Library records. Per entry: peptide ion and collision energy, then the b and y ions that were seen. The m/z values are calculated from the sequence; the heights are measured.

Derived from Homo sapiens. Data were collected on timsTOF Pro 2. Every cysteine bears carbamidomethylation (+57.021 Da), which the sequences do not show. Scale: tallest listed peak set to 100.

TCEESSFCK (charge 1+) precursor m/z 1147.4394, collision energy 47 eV
454.212 (66) <y3>
520.171 (37) <b4>
628.276 (93) <y5>
694.235 (100) <b6>
886.361 (85) <y7>
1001.334 (70) <b8>
1046.392 (56) <y8>

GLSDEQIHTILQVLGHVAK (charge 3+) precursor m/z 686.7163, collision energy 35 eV
426.259 (43) <y8(2+)>
511.299 (54) <y5>
604.320 (72) <b11(2+)>
624.383 (44) <y6>
668.349 (73) <b12(2+)>
723.451 (14) <y7>
743.357 (28) <b7>
843.489 (56) <y15(2+)>
851.510 (30) <y8>
871.465 (66) <b16(2+)>
880.416 (54) <b8>
901.002 (29) <y16(2+)>
944.518 (100) <y17(2+)>
981.464 (63) <b9>
1077.678 (48) <y10>
1178.726 (29) <y11>
1434.759 (19) <b13>

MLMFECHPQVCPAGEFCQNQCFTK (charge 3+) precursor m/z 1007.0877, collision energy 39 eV
376.172 (100) <b3>
395.229 (37) <y3>
463.213 (30) <y7(2+)>
523.241 (35) <b4>
555.260 (26) <y4>
616.763 (46) <y9(2+)>
652.283 (51) <b5>
683.318 (44) <y5>
717.295 (50) <b11(2+)>
793.840 (46) <y13(2+)>
797.361 (98) <y6>
801.340 (27) <b13(2+)>
812.314 (37) <b6>
829.851 (46) <b14(2+)>
894.372 (50) <b15(2+)>
925.420 (20) <y7>
949.373 (45) <b7>
1035.945 (55) <y17(2+)>
1046.426 (21) <b8>
1085.450 (38) <y8>
1168.973 (35) <b19(2+)>
1184.490 (30) <y19(2+)>
1232.519 (21) <y9>
1273.553 (21) <b10>
1322.545 (34) <y21(2+)>
1388.066 (42) <y22(2+)>
1418.583 (16) <y11>
1433.583 (30) <b11>

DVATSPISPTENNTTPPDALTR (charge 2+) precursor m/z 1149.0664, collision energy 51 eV
387.187 (100) <b4>
460.288 (51) <y4>
474.219 (69) <b5>
769.420 (53) <y7>
771.388 (56) <b8>
870.468 (46) <y8>
971.516 (23) <y9>
1199.601 (32) <y11>
1326.617 (30) <b13>
1526.745 (24) <y14>
1613.777 (29) <y15>

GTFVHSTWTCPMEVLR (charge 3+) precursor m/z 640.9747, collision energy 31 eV
288.203 (6) <y2>
324.181 (3) <y5(2+)>
372.707 (24) <y6(2+)>
387.271 (6) <y3>
405.213 (6) <b4>
452.723 (11) <y7(2+)>
458.719 (2) <b8(2+)>
503.246 (5) <y8(2+)>
509.243 (9) <b9(2+)>
516.314 (21) <y4>
542.272 (6) <b5>
589.258 (5) <b10(2+)>
596.286 (1) <y9(2+)>
629.304 (3) <b6>
637.785 (9) <b11(2+)>
647.354 (16) <y5>
703.305 (6) <b12(2+)>
730.352 (8) <b7>
744.407 (100) <y6>
758.855 (5) <y12(2+)>
808.390 (6) <y13(2+)>
817.361 (4) <b14(2+)>
881.924 (5) <y14(2+)>
904.438 (16) <y7>
916.431 (6) <b8>
1005.486 (5) <y8>
1017.479 (7) <b9>
1177.510 (6) <b10>
1191.565 (2) <y9>
1405.603 (1) <b12>

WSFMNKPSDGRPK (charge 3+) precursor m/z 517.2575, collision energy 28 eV
244.166 (25) <y2>
274.119 (24) <b2>
378.704 (10) <y7(2+)>
400.267 (21) <y3>
442.751 (24) <y8(2+)>
457.288 (11) <y4>
499.773 (17) <y9(2+)>
552.228 (5) <b4>
565.293 (19) <y10(2+)>
572.315 (16) <y5>
638.827 (24) <y11(2+)>
659.347 (21) <y6>
682.343 (33) <y12(2+)>
756.400 (100) <y7>
884.495 (22) <y8>
978.450 (11) <b8>

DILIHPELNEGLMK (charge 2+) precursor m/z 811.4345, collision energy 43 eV
229.118 (80) <b2>
278.153 (56) <y2>
342.202 (100) <b3>
448.259 (26) <y4>
455.286 (4) <b4>
577.301 (41) <y5>
592.345 (62) <b5>
689.398 (46) <b6>
691.344 (32) <y6>
804.428 (43) <y7>
818.441 (47) <b7>
933.471 (33) <y8>
1030.524 (66) <y9>
1045.568 (48) <b9>
1167.583 (42) <y10>
1231.632 (47) <b11>
1280.667 (21) <y11>
1344.716 (47) <b12>

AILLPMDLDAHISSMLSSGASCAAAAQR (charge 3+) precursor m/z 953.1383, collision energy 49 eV
298.213 (76) <b3>
374.215 (29) <y3>
411.297 (38) <b4>
417.698 (25) <y8(2+)>
445.252 (31) <y4>
508.349 (43) <b5>
516.289 (47) <y5>
525.243 (35) <y11(2+)>
587.326 (16) <y6>
734.338 (27) <y15(2+)>
747.357 (35) <y7>
834.389 (100) <y8>
834.396 (22) <y17(2+)>
902.925 (28) <y18(2+)>
905.426 (18) <y9>
938.444 (24) <y19(2+)>
962.447 (56) <y10>
995.957 (27) <y20(2+)>
1049.479 (51) <y11>
1052.499 (26) <y21(2+)>
1110.013 (23) <y22(2+)>
1136.045 (29) <b22(2+)>
1136.511 (37) <y12>
1175.533 (31) <y23(2+)>
1224.059 (77) <y24(2+)>
1249.595 (11) <y13>
1337.143 (32) <y26(2+)>
1380.636 (10) <y14>
1467.668 (18) <y15>
1554.700 (21) <y16>
1667.784 (13) <y17>

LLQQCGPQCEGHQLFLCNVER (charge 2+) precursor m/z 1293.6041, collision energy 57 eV
355.234 (66) <b3>
677.304 (62) <y5>
790.388 (100) <y6>
937.456 (52) <y7>
1085.487 (53) <b9>
1178.599 (49) <y9>